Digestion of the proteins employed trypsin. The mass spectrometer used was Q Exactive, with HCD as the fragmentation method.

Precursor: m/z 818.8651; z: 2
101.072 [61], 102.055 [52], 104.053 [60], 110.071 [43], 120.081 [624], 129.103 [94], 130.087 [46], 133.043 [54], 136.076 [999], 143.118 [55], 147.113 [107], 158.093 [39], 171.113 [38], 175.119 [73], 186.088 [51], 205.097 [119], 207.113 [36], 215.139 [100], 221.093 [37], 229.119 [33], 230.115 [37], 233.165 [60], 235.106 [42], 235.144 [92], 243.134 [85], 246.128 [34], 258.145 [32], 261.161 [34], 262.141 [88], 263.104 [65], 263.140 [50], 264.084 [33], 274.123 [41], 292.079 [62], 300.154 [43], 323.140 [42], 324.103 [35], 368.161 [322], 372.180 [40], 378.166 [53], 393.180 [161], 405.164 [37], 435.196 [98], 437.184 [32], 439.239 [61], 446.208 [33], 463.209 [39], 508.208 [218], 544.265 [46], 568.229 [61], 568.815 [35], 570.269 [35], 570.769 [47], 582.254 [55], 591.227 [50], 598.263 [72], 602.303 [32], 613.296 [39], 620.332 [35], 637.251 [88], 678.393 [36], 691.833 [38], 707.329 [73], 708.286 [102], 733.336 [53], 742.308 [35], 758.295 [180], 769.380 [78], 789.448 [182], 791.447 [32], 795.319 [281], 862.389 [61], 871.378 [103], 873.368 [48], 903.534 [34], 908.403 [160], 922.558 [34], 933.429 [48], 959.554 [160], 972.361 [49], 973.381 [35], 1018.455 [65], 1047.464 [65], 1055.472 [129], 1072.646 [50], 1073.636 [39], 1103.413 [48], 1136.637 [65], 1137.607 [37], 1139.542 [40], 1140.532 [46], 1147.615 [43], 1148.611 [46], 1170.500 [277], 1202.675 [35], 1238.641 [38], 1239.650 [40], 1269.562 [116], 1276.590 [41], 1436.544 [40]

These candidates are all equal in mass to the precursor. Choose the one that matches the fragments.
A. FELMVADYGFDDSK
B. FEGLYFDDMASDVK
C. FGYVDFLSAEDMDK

Final answer: C, FGYVDFLSAEDMDK. Ion matches (b and y): 1 for A, 1 for B and 14 for C.

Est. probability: 0.99
Peak labels: 147.113: y1; 262.141: y2; 393.180: y3; 508.208: y4; 637.251: y5; 708.286: y6; 795.319: y7; 908.403: y8; 1055.472: y9; 1170.500: y10; 1269.562: y11; 205.097: b2; 368.161: b3; 582.254: b5; 129.103: y1-H2O; 130.087: y1-NH3; 221.093: internal GY; 233.165: internal FL-CO; 235.106: internal DF-CO; 235.144: internal YV-CO; 261.161: internal FL; 263.104: internal DF; 263.140: internal YV; 378.166: internal YVD; 102.055: imm(E); 104.053: imm(M); 120.081: imm(F); 136.076: imm(Y)